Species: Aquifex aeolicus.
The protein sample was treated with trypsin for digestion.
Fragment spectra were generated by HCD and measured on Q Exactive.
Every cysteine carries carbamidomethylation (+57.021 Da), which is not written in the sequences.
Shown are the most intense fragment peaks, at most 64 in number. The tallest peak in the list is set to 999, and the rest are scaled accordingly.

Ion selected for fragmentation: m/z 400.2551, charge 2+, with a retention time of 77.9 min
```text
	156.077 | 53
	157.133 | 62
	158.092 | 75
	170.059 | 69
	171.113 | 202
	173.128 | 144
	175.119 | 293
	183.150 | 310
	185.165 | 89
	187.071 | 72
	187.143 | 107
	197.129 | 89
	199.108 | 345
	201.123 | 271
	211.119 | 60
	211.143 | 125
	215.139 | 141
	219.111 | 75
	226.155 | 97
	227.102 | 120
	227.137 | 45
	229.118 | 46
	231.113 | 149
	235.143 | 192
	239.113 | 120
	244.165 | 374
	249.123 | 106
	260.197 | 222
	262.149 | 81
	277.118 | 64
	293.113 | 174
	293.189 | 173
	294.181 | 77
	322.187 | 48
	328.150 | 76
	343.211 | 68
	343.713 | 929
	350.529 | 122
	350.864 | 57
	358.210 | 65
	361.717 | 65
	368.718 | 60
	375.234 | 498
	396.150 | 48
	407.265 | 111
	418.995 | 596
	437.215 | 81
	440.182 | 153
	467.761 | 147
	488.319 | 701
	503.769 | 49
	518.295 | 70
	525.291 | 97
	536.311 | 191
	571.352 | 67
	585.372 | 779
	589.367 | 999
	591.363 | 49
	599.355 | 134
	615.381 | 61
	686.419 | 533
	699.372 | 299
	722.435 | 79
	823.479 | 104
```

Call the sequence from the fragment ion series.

Given a precursor m/z of 400.2551 and a charge of 2+, the neutral mass equals 798.496 Da.

y fragments, read from the C-terminus, starting with one water and one proton (19.018):
y1 175.119: +156.101 = R
y2 262.149: +87.030 = S
y3 375.234: +113.085 = L/I
y4 488.319: +113.085 = L/I
y5 589.367: +101.048 = T
y6 686.419: +97.052 = P
The last y ion falls 113.08 short of MH+, which corresponds to L/I

The peptide that matches is LPTILSR, with a calculated mass of 798.496 Da. The mass differences alone cannot distinguish L from I.

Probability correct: 98%
Assigned peaks:
m/z 158.092: y1-NH3
m/z 171.113: PT-CO internal
m/z 173.128: LS-CO internal
m/z 175.119: y1
m/z 183.150: a2
m/z 187.143: TI-CO internal
m/z 197.129: TI-H2O internal
m/z 199.108: PT internal
m/z 201.123: LS internal
m/z 211.143: b2
m/z 215.139: TI internal
m/z 262.149: y2
m/z 294.181: b3-H2O
m/z 343.713: y6²⁺
m/z 358.210: y3-NH3
m/z 375.234: y3
m/z 407.265: b4-H2O
m/z 488.319: y4
m/z 571.352: y5-H2O
m/z 589.367: y5
m/z 686.419: y6